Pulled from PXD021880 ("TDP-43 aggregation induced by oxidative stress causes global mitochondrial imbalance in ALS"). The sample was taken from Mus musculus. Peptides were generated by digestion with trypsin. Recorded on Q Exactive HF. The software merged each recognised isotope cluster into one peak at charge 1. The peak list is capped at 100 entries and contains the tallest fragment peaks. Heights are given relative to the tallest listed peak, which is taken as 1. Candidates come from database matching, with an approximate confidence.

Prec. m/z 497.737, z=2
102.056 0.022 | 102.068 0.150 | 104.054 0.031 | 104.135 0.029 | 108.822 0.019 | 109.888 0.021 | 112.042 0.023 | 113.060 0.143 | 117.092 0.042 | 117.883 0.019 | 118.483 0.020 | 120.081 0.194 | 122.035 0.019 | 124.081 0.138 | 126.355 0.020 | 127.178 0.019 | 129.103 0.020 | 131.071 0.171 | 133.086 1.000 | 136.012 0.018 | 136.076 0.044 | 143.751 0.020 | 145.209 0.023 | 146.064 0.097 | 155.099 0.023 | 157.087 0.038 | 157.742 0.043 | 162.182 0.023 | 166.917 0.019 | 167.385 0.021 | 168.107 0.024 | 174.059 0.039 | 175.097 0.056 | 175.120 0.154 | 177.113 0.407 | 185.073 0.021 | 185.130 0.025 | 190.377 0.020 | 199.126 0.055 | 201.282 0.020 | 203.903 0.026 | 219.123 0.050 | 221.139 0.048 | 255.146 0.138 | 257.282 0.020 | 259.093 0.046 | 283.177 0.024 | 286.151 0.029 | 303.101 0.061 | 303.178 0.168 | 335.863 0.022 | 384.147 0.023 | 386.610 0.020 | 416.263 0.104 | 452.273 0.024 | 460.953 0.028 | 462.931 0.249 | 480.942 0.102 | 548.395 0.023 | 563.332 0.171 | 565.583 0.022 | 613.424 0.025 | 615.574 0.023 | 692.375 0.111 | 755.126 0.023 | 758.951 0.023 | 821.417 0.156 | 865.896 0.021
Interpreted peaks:
  120.081 F immonium
  563.332 y4
  303.178 y2
  821.417 y6
  175.120 y1
  692.375 y5
  416.263 y3
  146.064 a1
  303.101 b2
  174.059 b1
  104.054 M immonium
  286.151 y2-NH3
  102.056 E immonium
Proposed peptide: (ac)-MEEFLQR
Estimated confidence: 99%
Mods: acetylation on the N-terminus | Formula: C43H67N11O14S | Share of listed intensity explained: 26% | Backbone bonds with an ion: 6 of 6 | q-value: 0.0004 | Protein: Protein prune homolog 2 (Prune2, Q52KR3) | Species: Mus musculus | Order not shown by the fragments: none